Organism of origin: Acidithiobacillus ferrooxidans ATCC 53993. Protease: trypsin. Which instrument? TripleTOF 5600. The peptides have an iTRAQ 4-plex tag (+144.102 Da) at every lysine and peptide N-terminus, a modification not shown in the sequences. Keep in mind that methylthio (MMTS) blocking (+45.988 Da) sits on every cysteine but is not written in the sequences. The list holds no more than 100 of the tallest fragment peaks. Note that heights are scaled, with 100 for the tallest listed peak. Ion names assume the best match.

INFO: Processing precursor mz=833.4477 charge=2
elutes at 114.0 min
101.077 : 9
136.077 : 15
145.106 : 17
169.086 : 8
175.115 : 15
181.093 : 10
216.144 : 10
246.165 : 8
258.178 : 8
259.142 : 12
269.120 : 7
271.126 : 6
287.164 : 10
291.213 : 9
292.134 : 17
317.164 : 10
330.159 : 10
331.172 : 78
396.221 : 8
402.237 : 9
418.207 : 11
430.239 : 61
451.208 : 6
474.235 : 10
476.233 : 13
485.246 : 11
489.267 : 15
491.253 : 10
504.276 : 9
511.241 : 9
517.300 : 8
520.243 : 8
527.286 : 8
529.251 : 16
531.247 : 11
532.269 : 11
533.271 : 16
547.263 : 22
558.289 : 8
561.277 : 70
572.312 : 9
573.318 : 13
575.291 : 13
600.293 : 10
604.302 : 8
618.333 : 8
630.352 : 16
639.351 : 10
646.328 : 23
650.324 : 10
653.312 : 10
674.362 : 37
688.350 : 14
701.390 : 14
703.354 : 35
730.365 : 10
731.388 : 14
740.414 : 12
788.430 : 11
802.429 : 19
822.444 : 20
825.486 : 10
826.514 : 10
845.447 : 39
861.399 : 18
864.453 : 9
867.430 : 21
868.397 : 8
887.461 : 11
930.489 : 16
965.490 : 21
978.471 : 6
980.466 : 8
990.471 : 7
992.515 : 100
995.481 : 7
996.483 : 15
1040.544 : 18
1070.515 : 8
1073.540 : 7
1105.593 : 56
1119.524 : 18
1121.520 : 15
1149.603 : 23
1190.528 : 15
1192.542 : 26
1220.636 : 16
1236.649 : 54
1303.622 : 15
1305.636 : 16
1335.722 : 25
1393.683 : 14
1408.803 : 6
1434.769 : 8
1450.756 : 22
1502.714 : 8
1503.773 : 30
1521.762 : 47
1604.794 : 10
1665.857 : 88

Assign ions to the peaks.
y6 630.352, y7 701.390, y8 788.430, y9 845.447, y10 992.515, y11 1105.593, y12 1236.649, y13 1335.722, y14 1450.756, b1 216.144, b2 331.172, b3 430.239, b4 561.277, b5 674.362, b8 965.490, parent 1665.857

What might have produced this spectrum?
  ADVMLFGSAGGVIER (fairly confident)
Another precursor seems to contribute: M(ox)PSAVGYQPTLAEEMGQLQER [z=3] - b4 547.263, b5 646.328, b6 703.354, y11 1303.622